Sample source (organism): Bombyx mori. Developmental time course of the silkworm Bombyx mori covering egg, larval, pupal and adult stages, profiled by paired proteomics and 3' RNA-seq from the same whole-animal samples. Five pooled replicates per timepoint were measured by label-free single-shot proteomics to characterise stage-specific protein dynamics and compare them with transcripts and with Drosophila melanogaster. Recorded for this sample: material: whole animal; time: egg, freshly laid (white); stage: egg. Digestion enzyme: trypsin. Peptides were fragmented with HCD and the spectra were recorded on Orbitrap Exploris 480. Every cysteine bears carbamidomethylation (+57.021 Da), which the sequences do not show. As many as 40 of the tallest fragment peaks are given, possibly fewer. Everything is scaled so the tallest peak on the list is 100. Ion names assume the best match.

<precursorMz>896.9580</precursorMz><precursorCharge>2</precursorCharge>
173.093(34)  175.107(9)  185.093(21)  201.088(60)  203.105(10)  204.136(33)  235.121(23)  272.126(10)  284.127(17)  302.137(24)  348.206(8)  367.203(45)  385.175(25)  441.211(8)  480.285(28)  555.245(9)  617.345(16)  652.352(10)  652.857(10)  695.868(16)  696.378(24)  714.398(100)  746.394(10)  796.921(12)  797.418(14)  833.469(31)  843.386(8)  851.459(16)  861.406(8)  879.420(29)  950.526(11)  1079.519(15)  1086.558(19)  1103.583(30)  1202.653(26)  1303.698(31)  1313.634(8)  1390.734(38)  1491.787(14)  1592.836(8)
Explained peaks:
204.136 y2 +GK
367.203 y3 +Y
480.285 y4 +L
617.345 y5 +H
714.398 y6 +P
851.459 y7 +H
950.526 y8 +V
1103.583 y9 +H(ox)
1202.653 y10 +V
1303.698 y11 +T
652.352 y11^2+
1390.734 y12 +S
695.868 y12^2+
1491.787 y13 +T
746.394 y13^2+
1592.836 y14 +T
796.921 y14^2+
201.088 b2 +AE
302.137 b3 +T
843.386 b8
1079.519 b10 +VH
1313.634 b12 +PH
1086.558 y9-NH3
284.127 b3-H2O
385.175 b4-H2O
173.093 a2
175.107 int. TT-CO
185.093 int. TT-H2O
203.105 int. TT
235.121 int. HP
348.206 int. PHL
441.211 int. STVH(ox)
652.857 y11^2+ 13C
797.418 y14^2+ 13C
Proposed peptide: AETTSTVH(ox)VHPHLYGK - high, 90%
PTMs: oxidation on H8 | Elemental formula: C79H121N23O25 | Calculated monoisotopic mass: 1791.8904 Da | Precursor mass error: +6.2 ppm | Intensity explained: 87% | Bond coverage: 13 of 15 | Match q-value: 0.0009 | Observed mass: 1791.901 Da